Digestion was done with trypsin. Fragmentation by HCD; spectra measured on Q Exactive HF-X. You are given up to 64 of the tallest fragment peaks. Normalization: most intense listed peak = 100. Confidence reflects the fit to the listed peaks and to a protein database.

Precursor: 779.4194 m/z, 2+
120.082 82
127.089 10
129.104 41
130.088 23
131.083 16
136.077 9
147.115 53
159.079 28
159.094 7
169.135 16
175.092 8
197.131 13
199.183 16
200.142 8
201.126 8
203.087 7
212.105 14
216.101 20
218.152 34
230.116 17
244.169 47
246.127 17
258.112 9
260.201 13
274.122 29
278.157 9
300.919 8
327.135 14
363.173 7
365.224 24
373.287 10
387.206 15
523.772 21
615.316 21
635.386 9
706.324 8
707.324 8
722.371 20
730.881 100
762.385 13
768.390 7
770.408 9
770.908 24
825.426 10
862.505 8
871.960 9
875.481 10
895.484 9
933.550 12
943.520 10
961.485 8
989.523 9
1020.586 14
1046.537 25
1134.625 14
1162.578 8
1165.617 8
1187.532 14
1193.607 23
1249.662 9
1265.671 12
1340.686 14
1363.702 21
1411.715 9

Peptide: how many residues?
13 residues in total.

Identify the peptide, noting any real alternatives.
#1 RTEIDFLNGFFAK	high

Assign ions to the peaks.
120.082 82 F immonium
127.089 10 none
129.104 41 y1-H2O
130.088 23 y1-NH3
131.083 16 none
136.077 9 none
147.115 53 y1
159.079 28 none
159.094 7 none
169.135 16 none
175.092 8 none
197.131 13 none
199.183 16 none
200.142 8 y2-H2O
201.126 8 y2-NH3
203.087 7 none
212.105 14 none
216.101 20 none
218.152 34 y2
230.116 17 none
244.169 47 none
246.127 17 none
258.112 9 none
260.201 13 none
274.122 29 none
278.157 9 none
300.919 8 none
327.135 14 none
363.173 7 none
365.224 24 y3
373.287 10 none
387.206 15 b3
523.772 21 b9++
615.316 21 b5
635.386 9 none
706.324 8 none
707.324 8 none
722.371 20 none
730.881 100 none
762.385 13 b6
768.390 7 none
770.408 9 precursor-H2O++
770.908 24 precursor-NH3++
825.426 10 none
862.505 8 none
871.960 9 none
875.481 10 b7
895.484 9 none
933.550 12 none
943.520 10 y8
961.485 8 none
989.523 9 b8
1020.586 14 none
1046.537 25 b9
1134.625 14 none
1162.578 8 none
1165.617 8 a10
1187.532 14 none
1193.607 23 b10
1249.662 9 none
1265.671 12 none
1340.686 14 b11
1363.702 21 none
1411.715 9 b12
Probable co-eluting peptide: VPNDNSANLFDLIK, 2+, precursor 780.42. Ions: b2 197.13, y2 260.20, y3 373.29, y5 635.39, y8 933.55, y9 1020.59, y10 1134.63, y11 1249.66, y12 1363.70